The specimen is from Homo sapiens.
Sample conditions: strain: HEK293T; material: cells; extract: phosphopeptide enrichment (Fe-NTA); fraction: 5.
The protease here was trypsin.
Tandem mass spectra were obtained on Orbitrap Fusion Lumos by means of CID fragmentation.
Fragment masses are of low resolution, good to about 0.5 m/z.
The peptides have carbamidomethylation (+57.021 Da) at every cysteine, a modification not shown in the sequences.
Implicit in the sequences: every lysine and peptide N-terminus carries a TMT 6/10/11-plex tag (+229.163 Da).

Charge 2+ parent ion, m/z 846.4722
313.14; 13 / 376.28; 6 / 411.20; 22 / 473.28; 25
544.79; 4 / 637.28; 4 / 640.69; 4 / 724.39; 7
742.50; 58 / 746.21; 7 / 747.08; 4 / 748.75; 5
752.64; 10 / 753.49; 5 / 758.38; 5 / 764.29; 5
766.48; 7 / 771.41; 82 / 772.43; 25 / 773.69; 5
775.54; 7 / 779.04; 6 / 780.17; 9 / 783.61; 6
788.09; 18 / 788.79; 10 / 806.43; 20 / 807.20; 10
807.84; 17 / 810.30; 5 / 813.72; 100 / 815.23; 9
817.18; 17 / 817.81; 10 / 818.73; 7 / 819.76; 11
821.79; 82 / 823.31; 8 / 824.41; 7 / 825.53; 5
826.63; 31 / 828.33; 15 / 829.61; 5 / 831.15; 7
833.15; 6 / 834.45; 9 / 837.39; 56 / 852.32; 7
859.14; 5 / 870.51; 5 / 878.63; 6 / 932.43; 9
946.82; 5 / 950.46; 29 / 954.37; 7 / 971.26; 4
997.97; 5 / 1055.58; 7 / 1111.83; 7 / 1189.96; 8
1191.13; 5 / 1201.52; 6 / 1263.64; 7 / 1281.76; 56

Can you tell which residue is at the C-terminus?
Lysine, symbol K.

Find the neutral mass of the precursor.
Taking the proton mass 1.00728 off the m/z and then multiplying by 2 gives 1690.930 Da.

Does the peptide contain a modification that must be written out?
Yes, specifically phosphorylation on T1.

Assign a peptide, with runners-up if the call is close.
T(+79.97)PETLVPTAPK
Confidence: near certain, 99%

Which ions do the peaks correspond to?
376.28: y1, 473.28: y2, 742.50: y5, 1055.58: y8, 1281.76: y10, 411.20: b1, 637.28: b3, 950.46: b6, 724.39: y5-H2O, 932.43: b6-H2O, 1201.52: b9-H2O, 837.39: prec-H2O 2+

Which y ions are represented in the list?
y1, y2, y5, y8 and y10.